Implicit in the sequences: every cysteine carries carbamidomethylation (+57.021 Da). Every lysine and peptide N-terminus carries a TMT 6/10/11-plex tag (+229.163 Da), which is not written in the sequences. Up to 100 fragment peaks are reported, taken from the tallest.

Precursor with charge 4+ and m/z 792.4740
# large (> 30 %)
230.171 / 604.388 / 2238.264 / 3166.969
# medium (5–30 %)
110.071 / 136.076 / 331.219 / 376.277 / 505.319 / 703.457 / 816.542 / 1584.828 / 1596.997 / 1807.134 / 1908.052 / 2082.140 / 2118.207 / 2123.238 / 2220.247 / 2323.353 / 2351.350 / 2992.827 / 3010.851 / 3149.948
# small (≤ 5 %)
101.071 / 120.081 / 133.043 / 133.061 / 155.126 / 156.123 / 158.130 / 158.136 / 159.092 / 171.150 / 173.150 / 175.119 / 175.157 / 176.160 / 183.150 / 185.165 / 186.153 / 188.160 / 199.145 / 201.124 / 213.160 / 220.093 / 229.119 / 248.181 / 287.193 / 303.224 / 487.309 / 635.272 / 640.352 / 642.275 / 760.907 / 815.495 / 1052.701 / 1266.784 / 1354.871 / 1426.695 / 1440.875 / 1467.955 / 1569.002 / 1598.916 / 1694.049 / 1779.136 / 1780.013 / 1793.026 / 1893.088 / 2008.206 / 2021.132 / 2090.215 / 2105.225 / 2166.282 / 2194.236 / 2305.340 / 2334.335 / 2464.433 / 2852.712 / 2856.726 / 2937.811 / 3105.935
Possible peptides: {"TPPDKKLEPISNDDLLVVEK": 0.99}
Formula: C132[13C]16H248N28[15N]4O42
Mass error: -0.1 ppm
Bond coverage: 15 of 19
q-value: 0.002
Residues whose order the peaks leave open: P2-D4, S11-N12
Peak assignments: 171.15 internal VV-CO | 185.17 internal LV-CO | 199.15 internal VV | 201.12 internal IS | 213.16 internal LV | 229.12 internal DL | 230.17 intact tag | 303.22 a1 | 331.22 b1 | 376.28 y1 | 487.31 y2-H2O | 505.32 y2 | 604.39 y3 | 640.35 b4 | 642.28 internal PISNDD | 703.46 y4 | 816.54 y5 | 1354.87 b6 | 1467.96 b7 | 1569.00 a8 | 1597.00 b8 | 1694.05 b9 | 1779.14 a10 | 1807.13 b10 | 2008.21 b12 | 2105.23 b13-H2O | 2123.24 b13 | 2220.25 b14-H2O | 2238.26 b14 | 2323.35 a15 | 2334.34 b15-NH3 | 2351.35 b15 | 2464.43 b16

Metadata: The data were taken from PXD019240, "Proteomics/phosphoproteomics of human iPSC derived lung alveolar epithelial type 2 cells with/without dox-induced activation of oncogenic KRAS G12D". The analysed material came from Homo sapiens. Experimental condition: strain: iPSC line with NKX2-1 GFP and SFTPC tdTomato reporters; material: iPSC-derived alveolar epithelial type 2 cells; genotype: doxycycline-inducible KRAS G12D in AAVS1; extract: whole proteome; tmt mix: doxycycline vs vehicle. The sample was digested using trypsin. Data were collected on Q Exactive HF-X. Charge deconvolution was applied to those fragments whose charge was readable.